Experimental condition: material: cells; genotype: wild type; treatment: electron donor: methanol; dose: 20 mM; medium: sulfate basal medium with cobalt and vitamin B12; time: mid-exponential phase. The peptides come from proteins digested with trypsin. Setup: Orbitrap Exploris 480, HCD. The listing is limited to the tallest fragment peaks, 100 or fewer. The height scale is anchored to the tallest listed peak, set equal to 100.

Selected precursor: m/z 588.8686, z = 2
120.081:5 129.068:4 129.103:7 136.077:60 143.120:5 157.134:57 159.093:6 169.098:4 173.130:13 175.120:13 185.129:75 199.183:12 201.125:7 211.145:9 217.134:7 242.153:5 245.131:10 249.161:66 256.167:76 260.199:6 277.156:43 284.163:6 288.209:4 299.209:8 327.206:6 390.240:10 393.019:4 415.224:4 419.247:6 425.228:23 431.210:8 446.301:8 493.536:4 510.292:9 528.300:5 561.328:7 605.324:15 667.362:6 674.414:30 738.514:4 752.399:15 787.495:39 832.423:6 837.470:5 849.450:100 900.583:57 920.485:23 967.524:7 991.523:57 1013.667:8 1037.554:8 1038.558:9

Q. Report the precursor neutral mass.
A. 1175.723 Da, calculated as (m/z − 1.00728) × 2.

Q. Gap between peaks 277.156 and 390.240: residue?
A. A gap of 113.084 fits leucine or isoleucine (L/I), residue mass 113.084.

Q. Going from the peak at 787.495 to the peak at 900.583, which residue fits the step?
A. The difference is 113.088, which corresponds to leucine or isoleucine (L/I), residue mass 113.084.

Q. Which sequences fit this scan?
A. YLLLIDSVLK (confidence 0.99)

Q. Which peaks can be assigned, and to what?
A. 129.10 -> y1-H2O, 136.08 -> immonium Y, 249.16 -> a2, 260.20 -> y2, 277.16 -> b2, 390.24 -> b3, 415.22 -> internal-IDSV, 446.30 -> y4, 561.33 -> y5, 674.41 -> y6, 787.50 -> y7, 900.58 -> y8, 1013.67 -> y9
Looks chimeric with: ALAAPFWMLR [z=2] - 175.12 -> y1, 185.13 -> b2, 256.17 -> b3, 327.21 -> b4, 419.25 -> y3, 605.32 -> y4, 752.40 -> y5, 849.45 -> y6, 920.49 -> y7, 991.52 -> y8